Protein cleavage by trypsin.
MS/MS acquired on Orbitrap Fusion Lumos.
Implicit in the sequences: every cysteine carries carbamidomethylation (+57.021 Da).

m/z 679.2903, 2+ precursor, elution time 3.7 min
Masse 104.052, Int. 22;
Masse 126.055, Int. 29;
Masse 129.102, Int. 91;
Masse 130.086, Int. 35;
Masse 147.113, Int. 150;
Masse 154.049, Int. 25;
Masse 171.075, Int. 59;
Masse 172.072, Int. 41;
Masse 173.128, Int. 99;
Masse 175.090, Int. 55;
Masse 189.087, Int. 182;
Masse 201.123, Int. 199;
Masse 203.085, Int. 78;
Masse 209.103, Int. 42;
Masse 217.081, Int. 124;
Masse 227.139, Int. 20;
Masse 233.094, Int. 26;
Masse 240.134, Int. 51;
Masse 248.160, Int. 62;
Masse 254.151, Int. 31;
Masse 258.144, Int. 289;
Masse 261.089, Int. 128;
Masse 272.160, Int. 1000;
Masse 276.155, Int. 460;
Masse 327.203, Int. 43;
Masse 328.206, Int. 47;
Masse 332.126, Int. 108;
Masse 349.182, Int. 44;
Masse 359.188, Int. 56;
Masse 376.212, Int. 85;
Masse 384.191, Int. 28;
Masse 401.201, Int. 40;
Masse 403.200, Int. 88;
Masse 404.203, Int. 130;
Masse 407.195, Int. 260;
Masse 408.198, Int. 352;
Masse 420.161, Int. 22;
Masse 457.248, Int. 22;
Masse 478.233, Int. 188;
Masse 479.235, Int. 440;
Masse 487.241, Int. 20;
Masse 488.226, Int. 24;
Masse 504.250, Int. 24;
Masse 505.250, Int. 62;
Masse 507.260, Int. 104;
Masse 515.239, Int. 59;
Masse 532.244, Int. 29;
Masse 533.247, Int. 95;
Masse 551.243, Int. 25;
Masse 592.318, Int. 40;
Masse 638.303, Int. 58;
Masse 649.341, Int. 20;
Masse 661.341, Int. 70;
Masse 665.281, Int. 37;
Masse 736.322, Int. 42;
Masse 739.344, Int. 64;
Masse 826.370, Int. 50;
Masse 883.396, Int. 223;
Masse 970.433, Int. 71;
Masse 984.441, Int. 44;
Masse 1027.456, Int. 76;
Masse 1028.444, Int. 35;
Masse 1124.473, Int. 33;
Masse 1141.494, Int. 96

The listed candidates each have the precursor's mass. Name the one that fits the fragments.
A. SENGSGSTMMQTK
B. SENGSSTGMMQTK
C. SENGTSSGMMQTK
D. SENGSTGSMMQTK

A

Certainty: secure, 99%
Identified fragments:
* 104.052 = imm M
* 129.102 = y_1-H2O
* 130.086 = y_1-NH3
* 147.113 = y_1
* 189.087 = a_2
* 217.081 = b_2
* 248.160 = y_2
* 359.188 = y_3-NH3
* 376.212 = y_3
* 507.260 = y_4
* 638.303 = y_5
* 739.344 = y_6
* 826.370 = y_7
* 883.396 = y_8
* 970.433 = y_9
* 1027.456 = y_10
* 1124.473 = y_11-NH3
* 1141.494 = y_11